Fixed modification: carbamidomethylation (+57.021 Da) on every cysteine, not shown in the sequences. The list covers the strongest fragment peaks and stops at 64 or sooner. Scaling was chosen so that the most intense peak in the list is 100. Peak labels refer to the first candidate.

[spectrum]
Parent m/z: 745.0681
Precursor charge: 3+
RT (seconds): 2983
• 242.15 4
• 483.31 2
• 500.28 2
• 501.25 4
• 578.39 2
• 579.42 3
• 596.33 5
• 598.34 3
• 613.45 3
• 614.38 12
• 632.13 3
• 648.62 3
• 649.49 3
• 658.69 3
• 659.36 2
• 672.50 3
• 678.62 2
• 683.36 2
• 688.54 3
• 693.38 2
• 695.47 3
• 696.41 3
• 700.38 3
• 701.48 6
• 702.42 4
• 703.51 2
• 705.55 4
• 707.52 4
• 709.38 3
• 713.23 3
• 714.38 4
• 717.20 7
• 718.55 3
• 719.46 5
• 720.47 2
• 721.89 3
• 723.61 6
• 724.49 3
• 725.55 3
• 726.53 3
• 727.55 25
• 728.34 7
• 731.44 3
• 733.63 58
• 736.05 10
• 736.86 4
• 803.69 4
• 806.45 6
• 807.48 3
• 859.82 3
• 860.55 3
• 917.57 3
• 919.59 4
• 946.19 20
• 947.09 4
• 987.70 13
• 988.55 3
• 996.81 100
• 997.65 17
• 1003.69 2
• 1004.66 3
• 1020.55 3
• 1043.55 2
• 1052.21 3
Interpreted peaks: y18++ 996.81, y17++ 946.19, b18++ or y18-H2O++ 987.70, y6 719.46, y8 919.59, y16++ 917.57, y9 1020.55, y10++ 579.42, y6 iso1 720.47
Assignment: LQTGDLLSTFHTISPSFQLK [confident, 99%]
Modifications: none; Error: +1.5 ppm; Intensity explained: 34%; Bond coverage: 7 of 19; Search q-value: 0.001; Neutral mass: 2232.182 Da; Order taken from the database: L1-Q2, D5-F10, I13-S14, P15-K20

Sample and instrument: Conditions of this sample: run type: standard; material: synthetic tryptic peptide pool. How were the spectra acquired? On Orbitrap Fusion ETD, using CID. Fragment tolerance: 0.5 m/z. These are synthetic peptides, not a digest.